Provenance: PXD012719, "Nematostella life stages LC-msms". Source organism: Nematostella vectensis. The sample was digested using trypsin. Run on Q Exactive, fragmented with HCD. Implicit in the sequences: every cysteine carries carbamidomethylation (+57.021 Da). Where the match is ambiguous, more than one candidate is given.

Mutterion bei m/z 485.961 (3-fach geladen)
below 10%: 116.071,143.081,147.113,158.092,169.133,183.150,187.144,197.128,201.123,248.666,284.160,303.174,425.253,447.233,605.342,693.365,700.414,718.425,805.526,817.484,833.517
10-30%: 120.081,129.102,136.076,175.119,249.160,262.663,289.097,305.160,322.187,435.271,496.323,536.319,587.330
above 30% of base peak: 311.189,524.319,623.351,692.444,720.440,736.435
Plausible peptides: {"(+26)-LREVPVLSTLFR": "likely"}
Observed mass: 1454.861 Da
Peak annotations: 120.081: immonium F; 158.092: y1-NH3; 169.133: int VP-CO; 175.119: y1; 197.128: int VP; 201.123: int LS; 262.663: b4(2+); 303.174: y5-H2O(2+); 305.160: y2-NH3; 311.189: b5(2+); 322.187: y2; 425.253: b3; 435.271: y3; 496.323: a4; 524.319: b4; 536.319: y4; 605.342: y5-H2O; 623.351: y5; 692.444: a6; 718.425: y6-H2O; 720.440: b6; 736.435: y6; 805.526: a7; 833.517: b7